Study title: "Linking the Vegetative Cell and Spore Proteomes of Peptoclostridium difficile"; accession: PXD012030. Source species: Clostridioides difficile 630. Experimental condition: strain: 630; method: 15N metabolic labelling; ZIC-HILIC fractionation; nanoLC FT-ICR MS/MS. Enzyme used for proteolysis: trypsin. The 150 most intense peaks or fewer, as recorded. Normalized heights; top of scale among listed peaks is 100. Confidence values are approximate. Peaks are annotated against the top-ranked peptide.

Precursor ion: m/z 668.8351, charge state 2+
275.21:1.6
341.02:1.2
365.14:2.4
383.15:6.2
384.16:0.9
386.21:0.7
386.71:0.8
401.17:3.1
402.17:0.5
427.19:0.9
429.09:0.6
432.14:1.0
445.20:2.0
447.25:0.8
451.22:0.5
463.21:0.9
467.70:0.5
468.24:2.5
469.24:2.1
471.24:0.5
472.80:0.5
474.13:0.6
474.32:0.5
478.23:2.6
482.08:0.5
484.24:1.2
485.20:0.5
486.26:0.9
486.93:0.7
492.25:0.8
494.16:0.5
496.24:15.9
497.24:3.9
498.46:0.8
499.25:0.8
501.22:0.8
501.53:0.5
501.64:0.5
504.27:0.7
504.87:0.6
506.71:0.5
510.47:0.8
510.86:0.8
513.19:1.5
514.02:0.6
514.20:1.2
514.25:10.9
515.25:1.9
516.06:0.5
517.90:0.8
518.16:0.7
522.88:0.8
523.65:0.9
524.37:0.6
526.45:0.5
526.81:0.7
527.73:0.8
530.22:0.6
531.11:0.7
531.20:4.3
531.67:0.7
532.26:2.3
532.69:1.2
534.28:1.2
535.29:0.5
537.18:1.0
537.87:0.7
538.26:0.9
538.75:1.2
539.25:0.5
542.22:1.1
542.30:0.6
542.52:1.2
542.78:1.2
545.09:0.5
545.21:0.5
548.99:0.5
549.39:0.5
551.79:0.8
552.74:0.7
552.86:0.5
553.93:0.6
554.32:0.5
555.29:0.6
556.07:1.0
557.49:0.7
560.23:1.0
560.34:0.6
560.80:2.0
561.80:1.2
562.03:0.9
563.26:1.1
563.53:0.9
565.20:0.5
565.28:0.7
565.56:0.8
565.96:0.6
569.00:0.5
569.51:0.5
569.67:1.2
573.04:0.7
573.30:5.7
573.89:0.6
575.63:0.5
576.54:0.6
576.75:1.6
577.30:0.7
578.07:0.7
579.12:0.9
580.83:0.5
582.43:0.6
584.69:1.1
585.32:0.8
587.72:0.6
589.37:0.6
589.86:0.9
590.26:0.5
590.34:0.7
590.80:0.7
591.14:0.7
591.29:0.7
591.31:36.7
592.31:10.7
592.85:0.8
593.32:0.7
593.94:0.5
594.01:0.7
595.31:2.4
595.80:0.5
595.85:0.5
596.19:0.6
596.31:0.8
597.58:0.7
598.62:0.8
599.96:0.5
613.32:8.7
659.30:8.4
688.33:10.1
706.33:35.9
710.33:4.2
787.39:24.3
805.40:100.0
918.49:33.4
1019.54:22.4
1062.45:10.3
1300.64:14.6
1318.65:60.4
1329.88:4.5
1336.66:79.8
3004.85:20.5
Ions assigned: 275.21 y2 | 401.17 b4-H2O | 402.17 b4-H2O 13C | 447.25 y4 | 504.27 a5 | 514.25 b5-H2O | 515.25 b5-H2O 13C | 532.26 b5 | 534.28 y5 | 551.79 y11-H2O^2 | 560.80 y11^2 | 573.30 y6-H2O | 591.31 y6 | 592.31 y6 13C | 593.32 y6 13C2 | 595.31 y12-H2O^2 | 595.80 y12-NH3^2 | 613.32 b6-H2O | 688.33 y7-H2O | 706.33 y7 | 787.39 y8-H2O | 805.40 y8 | 918.49 y9 | 1019.54 y10 | 1062.45 b11 | 1336.66 prec
Putative peptide: ESTTIVDGSGDKK (99%)
Monoisotopic mass: 1335.6518 Da | Precursor mass error: +2.9 ppm | Intensity explained: 63% | Bond coverage: 9 of 12 | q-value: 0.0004 | Order not shown by the fragments: E1-S2, G10-D11